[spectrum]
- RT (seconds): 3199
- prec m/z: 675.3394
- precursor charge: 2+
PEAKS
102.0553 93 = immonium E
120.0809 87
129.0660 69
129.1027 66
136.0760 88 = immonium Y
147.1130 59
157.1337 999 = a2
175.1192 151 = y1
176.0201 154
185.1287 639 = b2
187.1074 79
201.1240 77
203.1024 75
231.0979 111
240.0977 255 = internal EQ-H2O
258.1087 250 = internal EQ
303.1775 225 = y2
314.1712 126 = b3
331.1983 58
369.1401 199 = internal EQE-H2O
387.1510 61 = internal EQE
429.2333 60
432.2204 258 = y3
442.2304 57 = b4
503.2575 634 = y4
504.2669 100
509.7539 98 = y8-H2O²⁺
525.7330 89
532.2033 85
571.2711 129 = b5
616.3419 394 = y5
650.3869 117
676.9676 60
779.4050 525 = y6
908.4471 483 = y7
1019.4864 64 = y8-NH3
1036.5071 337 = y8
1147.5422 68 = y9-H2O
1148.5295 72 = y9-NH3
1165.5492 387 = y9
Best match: AIEQEYLAEQR (prob. 99%)
Bond coverage: 9 of 10 | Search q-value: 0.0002 | Protein match: Myo-1 (WBGene00117765, A0A2A6B5H4) | Residues: 1770-1780 | Observed mass: 1348.664 Da | Residues whose order the peaks leave open: A1-I2

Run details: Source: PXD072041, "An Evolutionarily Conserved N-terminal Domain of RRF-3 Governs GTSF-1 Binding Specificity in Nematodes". The study covers Caenorhabditis briggsae and Pristionchus pacificus. The study tests whether the nematode GTSF-1 binds the RNA-dependent RNA polymerase RRF-3, rather than PIWI, across nematode species, and maps the binding domain. Immunoprecipitation with mass spectrometry of GTSF-1 from gravid adult lysates of C. briggsae and P. pacificus was compared with rabbit IgG control pull-downs or gtsf-1 deletion animals, with 4 biological replicates. Conditions of this sample: material: whole animals (gravid adults); genotype: wild type; treatment: IgG control (rabbit IgG); time: adult; extract: immunoprecipitation. The digest was prepared with trypsin. Peptides were fragmented with HCD and the spectra were recorded on Q Exactive Plus.